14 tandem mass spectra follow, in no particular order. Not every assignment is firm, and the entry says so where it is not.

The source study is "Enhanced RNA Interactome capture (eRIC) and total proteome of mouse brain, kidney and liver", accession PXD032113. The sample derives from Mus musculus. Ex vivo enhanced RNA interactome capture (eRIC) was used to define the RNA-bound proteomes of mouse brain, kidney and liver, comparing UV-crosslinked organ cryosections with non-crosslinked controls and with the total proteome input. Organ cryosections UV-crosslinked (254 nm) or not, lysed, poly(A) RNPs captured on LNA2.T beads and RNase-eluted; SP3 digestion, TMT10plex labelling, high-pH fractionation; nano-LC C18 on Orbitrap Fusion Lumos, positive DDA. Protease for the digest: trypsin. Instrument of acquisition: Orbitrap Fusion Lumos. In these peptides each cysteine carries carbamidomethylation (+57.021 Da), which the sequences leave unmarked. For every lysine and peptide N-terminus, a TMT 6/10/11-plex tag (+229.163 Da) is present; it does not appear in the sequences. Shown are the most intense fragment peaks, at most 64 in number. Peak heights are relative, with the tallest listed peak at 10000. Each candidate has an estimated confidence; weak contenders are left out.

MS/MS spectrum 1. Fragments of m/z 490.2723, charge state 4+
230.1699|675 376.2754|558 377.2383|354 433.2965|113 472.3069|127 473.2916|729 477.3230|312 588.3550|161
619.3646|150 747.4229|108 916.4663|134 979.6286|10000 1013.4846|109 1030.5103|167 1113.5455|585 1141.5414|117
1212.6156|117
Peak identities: none
First choice: no peptide assigned

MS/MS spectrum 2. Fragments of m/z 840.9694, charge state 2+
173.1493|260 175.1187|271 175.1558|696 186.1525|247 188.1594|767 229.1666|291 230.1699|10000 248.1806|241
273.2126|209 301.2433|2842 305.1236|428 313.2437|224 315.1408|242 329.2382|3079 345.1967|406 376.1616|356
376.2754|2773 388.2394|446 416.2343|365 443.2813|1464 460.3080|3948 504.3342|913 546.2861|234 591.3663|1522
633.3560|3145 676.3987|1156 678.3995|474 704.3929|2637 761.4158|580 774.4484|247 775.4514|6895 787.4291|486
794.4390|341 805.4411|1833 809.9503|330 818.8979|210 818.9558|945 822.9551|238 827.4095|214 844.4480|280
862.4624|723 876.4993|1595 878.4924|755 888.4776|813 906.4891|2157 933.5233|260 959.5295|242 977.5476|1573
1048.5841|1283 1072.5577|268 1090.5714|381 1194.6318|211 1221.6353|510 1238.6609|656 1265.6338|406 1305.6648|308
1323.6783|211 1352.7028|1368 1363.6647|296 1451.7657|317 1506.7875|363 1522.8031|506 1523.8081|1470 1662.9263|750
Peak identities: y1 at 376.2754; y2 at 504.3342; y3 at 591.3663; y4 at 678.3995; y5 at 775.4514; y6 at 876.4993; y7 at 977.5476; y8 at 1048.5841; y9 at 1238.6609; y10 at 1352.7028; b1 at 329.2382; b2 at 443.2813; b3 at 633.3560; b4 at 704.3929; b5 at 805.4411; b6 at 906.4891; b8 at 1090.5714; b10 at 1305.6648; y7-H2O at 959.5295; y9-NH3 at 1221.6353; b5-H2O at 787.4291; b6-H2O at 888.4776; b8-H2O at 1072.5577; a1 at 301.2433; a4 at 676.3987; a6 at 878.4924; internal-NW[+3.9949] at 305.1236; internal-NW[+3.9949]A at 376.1616; whole tag at 230.1699
First choice: VNW[+3.9949]ATTPSSQK
Probability: 90%
Formula: C68[13C]8H123N17[15N]2O23
Cleavages seen: 10 of 10
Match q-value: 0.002

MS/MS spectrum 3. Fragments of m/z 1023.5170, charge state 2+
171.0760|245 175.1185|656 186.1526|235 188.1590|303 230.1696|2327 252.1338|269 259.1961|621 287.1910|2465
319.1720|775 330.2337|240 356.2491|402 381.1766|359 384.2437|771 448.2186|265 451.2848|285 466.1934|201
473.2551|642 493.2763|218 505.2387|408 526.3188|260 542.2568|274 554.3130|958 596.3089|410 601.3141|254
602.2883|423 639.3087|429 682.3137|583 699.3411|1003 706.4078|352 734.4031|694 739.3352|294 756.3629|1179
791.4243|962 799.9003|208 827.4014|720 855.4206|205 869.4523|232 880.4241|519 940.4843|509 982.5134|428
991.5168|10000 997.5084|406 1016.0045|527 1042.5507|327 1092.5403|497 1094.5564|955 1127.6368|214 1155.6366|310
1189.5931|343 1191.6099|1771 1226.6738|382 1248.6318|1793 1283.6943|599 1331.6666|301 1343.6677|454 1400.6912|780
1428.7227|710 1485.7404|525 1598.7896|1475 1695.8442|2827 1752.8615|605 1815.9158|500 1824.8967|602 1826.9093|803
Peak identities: y1 at 175.1185; y3 at 319.1720; y4 at 448.2186; y5 at 505.2387; y6 at 602.2883; y7 at 699.3411; y8 at 756.3629; y9 at 827.4014; y10 at 940.4843; y11 at 997.5084; y12 at 1094.5564; y13 at 1191.6099; y13++ at 596.3089; y14 at 1248.6318; y19++ at 880.4241; b1 at 287.1910; b2 at 384.2437; b4 at 554.3130; b7 at 855.4206; y7-NH3 at 682.3137; y8-NH3 at 739.3352; y15-CH4SO at 1331.6666; y16-CH4SO at 1428.7227; y17-CH4SO at 1485.7404; y18-CH4SO at 1598.7896; y19-CH4SO at 1695.8442; b6-CH4SO at 734.4031; b7-CH4SO at 791.4243; b10-CH4SO at 1042.5507; b11-CH4SO at 1155.6366; b12-CH4SO at 1226.6738; b13-CH4SO at 1283.6943; a1 at 259.1961; a2 at 356.2491; a4 at 526.3188; precursor-CH4SO++ at 991.5168; internal-GPP at 252.1338; internal-PPGE at 381.1766; internal-PPGLAG at 493.2763; whole tag at 230.1696
First choice: GPP[+15.9949]GPM[+15.9949]GPPGLAGPPGESGR
Probability: 50%
Close rivals: GPP[+15.9949]GP[+15.9949]MGPPGLAGPPGESGR (20%)
Same sequence; the site is what is uncertain.

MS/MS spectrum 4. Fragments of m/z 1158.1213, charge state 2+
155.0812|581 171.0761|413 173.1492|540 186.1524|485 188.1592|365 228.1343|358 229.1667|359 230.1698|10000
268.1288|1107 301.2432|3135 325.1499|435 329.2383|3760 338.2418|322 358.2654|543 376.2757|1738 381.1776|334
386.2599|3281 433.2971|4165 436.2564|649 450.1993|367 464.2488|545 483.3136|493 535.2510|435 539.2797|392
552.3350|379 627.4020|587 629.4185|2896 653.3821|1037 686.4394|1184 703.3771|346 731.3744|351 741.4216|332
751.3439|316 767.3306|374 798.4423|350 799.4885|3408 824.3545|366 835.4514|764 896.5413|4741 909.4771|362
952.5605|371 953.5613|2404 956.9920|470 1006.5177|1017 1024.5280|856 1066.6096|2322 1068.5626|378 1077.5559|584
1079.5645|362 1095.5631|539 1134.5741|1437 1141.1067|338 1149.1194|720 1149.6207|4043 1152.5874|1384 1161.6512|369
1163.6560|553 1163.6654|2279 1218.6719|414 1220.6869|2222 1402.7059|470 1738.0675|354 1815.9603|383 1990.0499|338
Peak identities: y1 at 376.2757; y2 at 433.2971; y4 at 629.4185; y5 at 686.4394; y6 at 799.4885; y7 at 896.5413; y8 at 953.5613; y9 at 1066.6096; y10 at 1163.6654; y11 at 1220.6869; b1 at 329.2383; b2 at 386.2599; b3 at 483.3136; b5 at 653.3821; b9 at 1024.5280; b10 at 1095.5631; b11 at 1152.5874; y19-NH3++ at 956.9920; b7-H2O at 835.4514; b9-H2O at 1006.5177; b10-H2O at 1077.5559; b11-H2O at 1134.5741; a1 at 301.2432; a2 at 358.2654; precursor-H2O++ at 1149.1194; precursor-NH3++ at 1149.6207; internal-GP at 155.0812; internal-P[+15.9949]G at 171.0761; internal-GPP[+15.9949] at 268.1288; internal-GPP[+15.9949]G at 325.1499; internal-PP[+15.9949]GP[+15.9949] at 381.1776; internal-PP[+15.9949]GPV at 464.2488; internal-PP[+15.9949]GPP[+15.9949]G at 535.2510; whole tag at 230.1698
First choice: VGPP[+15.9949]GP[+15.9949]SGNAGPP[+15.9949]GPP[+15.9949]GPVGK
Probability: 75%

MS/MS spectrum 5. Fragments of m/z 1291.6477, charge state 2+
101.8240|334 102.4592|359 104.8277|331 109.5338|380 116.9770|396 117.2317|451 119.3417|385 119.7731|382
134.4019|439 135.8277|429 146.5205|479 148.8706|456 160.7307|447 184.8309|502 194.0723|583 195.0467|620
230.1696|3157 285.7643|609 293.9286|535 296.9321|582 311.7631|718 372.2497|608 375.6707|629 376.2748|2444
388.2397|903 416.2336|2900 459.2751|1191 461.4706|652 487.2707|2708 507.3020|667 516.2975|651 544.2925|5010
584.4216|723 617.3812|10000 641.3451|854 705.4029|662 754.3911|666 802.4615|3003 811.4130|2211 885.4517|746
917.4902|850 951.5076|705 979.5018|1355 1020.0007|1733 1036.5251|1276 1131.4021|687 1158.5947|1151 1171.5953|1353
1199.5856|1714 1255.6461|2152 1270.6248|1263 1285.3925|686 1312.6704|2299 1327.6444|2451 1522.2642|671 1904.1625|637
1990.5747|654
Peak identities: y1 at 376.2748; y4 at 617.3812; y6 at 802.4615; y7 at 917.4902; y10 at 1158.5947; y11 at 1255.6461; y12 at 1312.6704; y20++ at 1020.0007; b2 at 416.2336; b3 at 487.2707; b4 at 544.2925; b5 at 641.3451; b6 at 754.3911; b7 at 811.4130; b11 at 1199.5856; b12 at 1270.6248; b13 at 1327.6444; a2 at 388.2397; a3 at 459.2751; a4 at 516.2975; a11 at 1171.5953; whole tag at 230.1696
First choice: GEAGPP[+15.9949]GP[+15.9949]AGFAGPP[+15.9949]GADGQP[+15.9949]GAK
Probability: 70%

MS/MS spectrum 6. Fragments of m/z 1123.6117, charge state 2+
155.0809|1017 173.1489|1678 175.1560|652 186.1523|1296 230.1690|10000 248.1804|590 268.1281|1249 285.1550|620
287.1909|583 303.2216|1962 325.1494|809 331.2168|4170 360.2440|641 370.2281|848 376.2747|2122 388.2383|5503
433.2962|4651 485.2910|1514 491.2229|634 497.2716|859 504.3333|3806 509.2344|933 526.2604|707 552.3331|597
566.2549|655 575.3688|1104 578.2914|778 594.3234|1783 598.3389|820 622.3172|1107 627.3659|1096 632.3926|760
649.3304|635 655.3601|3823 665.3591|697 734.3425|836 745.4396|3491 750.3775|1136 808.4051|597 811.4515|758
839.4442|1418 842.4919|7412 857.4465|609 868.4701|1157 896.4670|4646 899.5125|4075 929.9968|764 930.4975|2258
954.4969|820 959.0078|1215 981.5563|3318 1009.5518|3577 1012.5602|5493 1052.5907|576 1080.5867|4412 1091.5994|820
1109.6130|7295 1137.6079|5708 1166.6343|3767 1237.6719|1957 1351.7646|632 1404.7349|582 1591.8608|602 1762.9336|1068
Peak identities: y1 at 376.2747; y2 at 433.2962; y3 at 504.3333; y4 at 575.3688; y5 at 632.3926; y6 at 745.4396; y7 at 842.4919; y8 at 899.5125; y9 at 1012.5602; y10 at 1109.6130; y11 at 1166.6343; y12 at 1237.6719; y16 at 1591.8608; y19++ at 929.9968; b1 at 331.2168; b2 at 388.2383; b3 at 485.2910; b4 at 598.3389; b5 at 655.3601; b7 at 839.4442; b8 at 896.4670; b9 at 1009.5518; b10 at 1080.5867; b11 at 1137.6079; b14 at 1404.7349; b2-H2O at 370.2281; a1 at 303.2216; a2 at 360.2440; a5 at 627.3659; a7 at 811.4515; a8 at 868.4701; a9 at 981.5563; a10 at 1052.5907; internal-GP at 155.0809; internal-GPP[+15.9949] at 268.1281; internal-GPP[+15.9949]G at 325.1494; internal-PP[+15.9949]GPSG at 509.2344; whole tag at 230.1690
First choice: TGPP[+15.9949]GPSGIAGPP[+15.9949]GPP[+15.9949]GAAGK
Probability: 75%

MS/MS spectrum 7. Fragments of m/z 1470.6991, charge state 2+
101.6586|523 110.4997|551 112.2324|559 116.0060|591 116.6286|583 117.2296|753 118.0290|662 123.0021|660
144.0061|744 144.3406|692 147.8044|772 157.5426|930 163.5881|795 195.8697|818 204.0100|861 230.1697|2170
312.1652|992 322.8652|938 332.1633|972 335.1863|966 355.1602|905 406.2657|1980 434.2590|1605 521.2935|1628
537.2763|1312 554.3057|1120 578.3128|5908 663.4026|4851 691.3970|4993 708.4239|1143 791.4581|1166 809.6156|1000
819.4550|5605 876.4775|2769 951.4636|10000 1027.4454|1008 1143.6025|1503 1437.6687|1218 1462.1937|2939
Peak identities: y6 at 554.3057; y16 at 1437.6687; b2 at 434.2590; b3 at 521.2935; b4 at 578.3128; b5 at 691.3970; b6 at 819.4550; b7 at 876.4775; y3-NH3 at 312.1652; y6-NH3 at 537.2763; a2 at 406.2657; a5 at 663.4026; a6 at 791.4581; precursor-NH3++ at 1462.1937; whole tag at 230.1697
First choice: GFSGLQGP[+15.9949]P[+15.9949]GSP[+15.9949]GSP[+15.9949]GEQGPSGASGPAGPR
Probability: 20%
Close rivals: GFSGLQGPP[+15.9949]GSP[+15.9949]GSP[+15.9949]GEQGP[+15.9949]SGASGPAGPR (15%)
Same sequence; the site is what is uncertain.

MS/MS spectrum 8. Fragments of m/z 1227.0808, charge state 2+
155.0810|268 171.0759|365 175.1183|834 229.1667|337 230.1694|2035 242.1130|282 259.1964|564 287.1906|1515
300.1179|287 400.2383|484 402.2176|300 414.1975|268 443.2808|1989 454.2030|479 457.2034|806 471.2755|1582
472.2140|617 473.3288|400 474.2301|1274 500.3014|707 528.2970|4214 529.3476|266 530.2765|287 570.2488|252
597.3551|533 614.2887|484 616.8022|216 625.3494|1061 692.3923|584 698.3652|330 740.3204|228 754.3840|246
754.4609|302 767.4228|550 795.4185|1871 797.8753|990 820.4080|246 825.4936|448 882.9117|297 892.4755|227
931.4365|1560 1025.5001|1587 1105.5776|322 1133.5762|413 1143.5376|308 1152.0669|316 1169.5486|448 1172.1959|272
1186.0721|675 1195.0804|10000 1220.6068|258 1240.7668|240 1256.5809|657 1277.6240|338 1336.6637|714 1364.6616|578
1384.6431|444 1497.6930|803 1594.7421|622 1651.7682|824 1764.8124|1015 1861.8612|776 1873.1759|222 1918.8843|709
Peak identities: y1 at 175.1183; y4 at 474.2301; b1 at 287.1906; b2 at 400.2383; b3 at 471.2755; b4 at 528.2970; b5 at 625.3494; b7 at 795.4185; b8 at 892.4755; b11 at 1133.5762; b12 at 1220.6068; b13 at 1277.6240; b14 at 1364.6616; y4-NH3 at 457.2034; y6-CH4SO at 614.2887; y10-CH4SO at 1025.5001; y12-CH4SO at 1169.5486; y13-CH4SO at 1256.5809; y15-CH4SO at 1384.6431; y16-CH4SO at 1497.6930; y17-CH4SO at 1594.7421; y18-CH4SO at 1651.7682; y19-CH4SO at 1764.8124; y20-CH4SO at 1861.8612; y21-CH4SO at 1918.8843; a1 at 259.1964; a3 at 443.2808; a4 at 500.3014; a5 at 597.3551; a7 at 767.4228; a11 at 1105.5776; a14 at 1336.6637; precursor-CH4SO++ at 1195.0804; internal-P[+15.9949]AG at 242.1130; internal-P[+15.9949]GE at 300.1179; whole tag at 230.1694
First choice: GP[+15.9949]AGPP[+15.9949]GPP[+15.9949]GASGSP[+15.9949]GLQGM[+15.9949]P[+15.9949]GER
Probability: 75%

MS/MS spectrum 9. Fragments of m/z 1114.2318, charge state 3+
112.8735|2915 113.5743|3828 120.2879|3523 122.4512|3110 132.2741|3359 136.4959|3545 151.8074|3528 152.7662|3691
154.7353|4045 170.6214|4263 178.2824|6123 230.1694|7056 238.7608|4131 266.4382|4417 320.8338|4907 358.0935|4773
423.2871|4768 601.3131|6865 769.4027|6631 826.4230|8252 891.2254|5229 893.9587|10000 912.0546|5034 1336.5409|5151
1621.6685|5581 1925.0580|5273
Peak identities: y16++ at 893.9587; b4 at 601.3131; b6 at 769.4027; b7 at 826.4230; whole tag at 230.1694
First choice: GEQGPAGP[+15.9949]P[+15.9949]GFQGLP[+15.9949]GPSGTTGEVGKP[+15.9949]GER
Probability: 35%

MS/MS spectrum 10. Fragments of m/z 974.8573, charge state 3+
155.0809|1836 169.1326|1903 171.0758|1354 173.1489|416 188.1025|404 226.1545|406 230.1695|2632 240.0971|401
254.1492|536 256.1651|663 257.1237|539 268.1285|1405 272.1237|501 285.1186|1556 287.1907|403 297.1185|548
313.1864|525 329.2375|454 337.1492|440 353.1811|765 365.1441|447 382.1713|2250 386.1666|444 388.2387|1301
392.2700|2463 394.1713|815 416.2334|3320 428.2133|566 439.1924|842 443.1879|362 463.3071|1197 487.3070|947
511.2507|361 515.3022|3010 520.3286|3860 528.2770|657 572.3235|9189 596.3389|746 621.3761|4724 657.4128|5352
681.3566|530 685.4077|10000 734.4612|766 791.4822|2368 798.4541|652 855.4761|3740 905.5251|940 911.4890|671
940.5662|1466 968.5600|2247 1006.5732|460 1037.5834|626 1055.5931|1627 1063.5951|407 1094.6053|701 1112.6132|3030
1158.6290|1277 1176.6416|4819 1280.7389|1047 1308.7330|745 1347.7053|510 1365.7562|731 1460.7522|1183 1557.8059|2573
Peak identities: none
First choice: no confident match

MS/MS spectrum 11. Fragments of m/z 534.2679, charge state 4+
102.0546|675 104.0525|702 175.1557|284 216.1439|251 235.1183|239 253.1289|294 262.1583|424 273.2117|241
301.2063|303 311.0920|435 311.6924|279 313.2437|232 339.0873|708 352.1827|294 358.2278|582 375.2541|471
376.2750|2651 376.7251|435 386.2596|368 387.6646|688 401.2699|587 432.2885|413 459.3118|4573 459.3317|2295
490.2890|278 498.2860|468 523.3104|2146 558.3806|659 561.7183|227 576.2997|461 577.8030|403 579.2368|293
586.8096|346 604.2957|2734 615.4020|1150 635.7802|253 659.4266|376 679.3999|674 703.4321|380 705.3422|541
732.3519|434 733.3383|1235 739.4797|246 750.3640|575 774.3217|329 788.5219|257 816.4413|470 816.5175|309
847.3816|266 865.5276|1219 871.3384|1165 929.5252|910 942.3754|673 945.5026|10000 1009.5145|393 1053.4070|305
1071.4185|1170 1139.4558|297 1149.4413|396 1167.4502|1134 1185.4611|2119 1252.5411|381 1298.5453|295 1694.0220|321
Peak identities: none
First choice: unidentified

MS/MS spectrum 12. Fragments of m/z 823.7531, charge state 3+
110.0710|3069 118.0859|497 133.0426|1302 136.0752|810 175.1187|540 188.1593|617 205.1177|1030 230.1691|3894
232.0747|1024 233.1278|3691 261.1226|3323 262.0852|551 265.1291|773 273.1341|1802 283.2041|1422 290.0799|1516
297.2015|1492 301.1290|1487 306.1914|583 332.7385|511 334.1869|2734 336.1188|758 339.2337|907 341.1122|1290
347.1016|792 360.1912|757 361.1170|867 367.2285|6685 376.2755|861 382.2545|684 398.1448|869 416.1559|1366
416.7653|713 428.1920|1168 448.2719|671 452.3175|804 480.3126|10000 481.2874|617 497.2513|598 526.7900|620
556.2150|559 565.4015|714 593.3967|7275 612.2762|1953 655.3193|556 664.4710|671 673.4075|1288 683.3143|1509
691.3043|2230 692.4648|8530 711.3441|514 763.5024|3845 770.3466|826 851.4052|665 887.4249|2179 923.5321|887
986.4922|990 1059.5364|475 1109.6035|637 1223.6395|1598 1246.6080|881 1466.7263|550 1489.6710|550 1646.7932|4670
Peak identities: y1 at 118.0859; y2 at 205.1177; y6 at 691.3043; y8 at 887.4249; y9 at 986.4922; y11 at 1246.6080; b1 at 367.2285; b2 at 480.3126; b3 at 593.3967; b3++ at 297.2015; b4 at 692.4648; b5 at 763.5024; b5++ at 382.2545; b6 at 923.5321; b7++ at 526.7900; b8 at 1109.6035; b9 at 1223.6395; b11-NH3 at 1466.7263; a1 at 339.2337; a2 at 452.3175; a3 at 565.4015; a4 at 664.4710; internal-AC at 232.0747; internal-PY-CO at 233.1278; internal-PY at 261.1226; internal-CE-CO at 262.0852; internal-H[+15.9949]F-CO at 273.1341; internal-CE at 290.0799; internal-H[+15.9949]F at 301.1290; internal-CEG at 347.1016; internal-PYV at 360.1912; internal-ACE at 361.1170; internal-H[+15.9949]FD at 416.1559; internal-PVH[+15.9949]F at 497.2513; internal-PVH[+15.9949]FD at 612.2762; internal-PVH[+15.9949]FDA at 683.3143; H immonium at 110.0710; C(cam) immonium at 133.0426; Y immonium at 136.0752; whole tag at 230.1691
First choice: HIIVACEGNPYVPVH[+15.9949]FDASV
Probability: 65%
Close rivals: HIIVACEGNPYVP[+15.9949]VHFDASV (5%)
Same sequence; the site is what is uncertain.

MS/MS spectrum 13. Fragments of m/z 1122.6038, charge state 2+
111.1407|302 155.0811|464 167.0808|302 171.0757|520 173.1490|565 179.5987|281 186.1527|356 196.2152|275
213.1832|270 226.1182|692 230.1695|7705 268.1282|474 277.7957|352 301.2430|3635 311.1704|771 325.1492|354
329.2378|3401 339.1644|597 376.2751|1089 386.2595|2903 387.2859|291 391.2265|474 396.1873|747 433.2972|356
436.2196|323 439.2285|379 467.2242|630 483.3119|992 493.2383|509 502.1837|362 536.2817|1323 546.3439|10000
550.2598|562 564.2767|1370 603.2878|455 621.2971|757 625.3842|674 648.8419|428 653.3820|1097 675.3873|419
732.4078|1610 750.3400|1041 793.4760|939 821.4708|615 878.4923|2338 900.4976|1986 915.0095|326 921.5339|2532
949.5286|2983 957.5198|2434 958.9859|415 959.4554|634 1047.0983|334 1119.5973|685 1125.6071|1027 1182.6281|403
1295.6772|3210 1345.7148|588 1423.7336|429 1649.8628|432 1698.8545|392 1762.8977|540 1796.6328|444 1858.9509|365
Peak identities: y1 at 376.2751; y2 at 433.2972; y3 at 546.3439; y4 at 675.3873; y5 at 732.4078; y7 at 900.4976; y8 at 957.5198; y10 at 1125.6071; y11 at 1182.6281; y12 at 1295.6772; y14 at 1423.7336; y19 at 1858.9509; b1 at 329.2378; b2 at 386.2595; b3 at 483.3119; b5 at 653.3820; b7 at 821.4708; b8 at 878.4923; b9 at 949.5286; b11 at 1119.5973; b18 at 1698.8545; a1 at 301.2430; a5 at 625.3842; a7 at 793.4760; a9 at 921.5339; internal-GP at 155.0811; internal-P[+15.9949]G at 171.0757; internal-GPA at 226.1182; internal-GPP[+15.9949] at 268.1282; internal-GPP[+15.9949]G at 325.1492; internal-P[+15.9949]GPA at 339.1644; internal-P[+15.9949]GPAG at 396.1873; internal-PP[+15.9949]GPA at 436.2196; internal-P[+15.9949]GPAGA at 467.2242; internal-PP[+15.9949]GPAG at 493.2383; whole tag at 230.1695
First choice: VGPP[+15.9949]GPAGAP[+15.9949]GPAGPAGEP[+15.9949]GK
Probability: 75%

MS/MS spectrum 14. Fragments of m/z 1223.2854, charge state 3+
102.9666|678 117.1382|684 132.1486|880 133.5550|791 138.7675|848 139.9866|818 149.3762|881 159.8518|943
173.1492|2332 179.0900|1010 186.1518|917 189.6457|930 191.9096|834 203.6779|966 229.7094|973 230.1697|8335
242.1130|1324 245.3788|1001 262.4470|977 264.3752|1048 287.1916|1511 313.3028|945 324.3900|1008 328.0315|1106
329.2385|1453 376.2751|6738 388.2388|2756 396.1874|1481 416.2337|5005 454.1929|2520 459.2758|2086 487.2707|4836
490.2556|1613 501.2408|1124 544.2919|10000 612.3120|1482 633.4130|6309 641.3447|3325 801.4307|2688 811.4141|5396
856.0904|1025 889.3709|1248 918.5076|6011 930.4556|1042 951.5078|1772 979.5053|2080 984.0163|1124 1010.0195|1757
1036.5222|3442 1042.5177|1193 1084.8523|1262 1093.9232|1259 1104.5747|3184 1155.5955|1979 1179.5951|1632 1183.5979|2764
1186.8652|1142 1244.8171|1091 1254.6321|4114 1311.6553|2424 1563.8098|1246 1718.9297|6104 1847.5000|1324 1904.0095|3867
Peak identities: y1 at 376.2751; y4 at 633.4130; y7 at 918.5076; y9 at 1104.5747; b1 at 287.1916; b2 at 416.2337; b3 at 487.2707; b4 at 544.2919; b5 at 641.3447; b7 at 811.4141; b9 at 979.5053; b10 at 1036.5222; b11 at 1183.5979; b12 at 1254.6321; b13 at 1311.6553; a2 at 388.2388; a3 at 459.2758; a9 at 951.5078; a11 at 1155.5955; internal-QP[+15.9949] at 242.1130; internal-P[+15.9949]GPAG at 396.1874; whole tag at 230.1697
First choice: GEAGPP[+15.9949]GPAGFAGP[+15.9949]P[+15.9949]GADGQP[+15.9949]GAKGEP[+15.9949]GDTGVK
Probability: 40%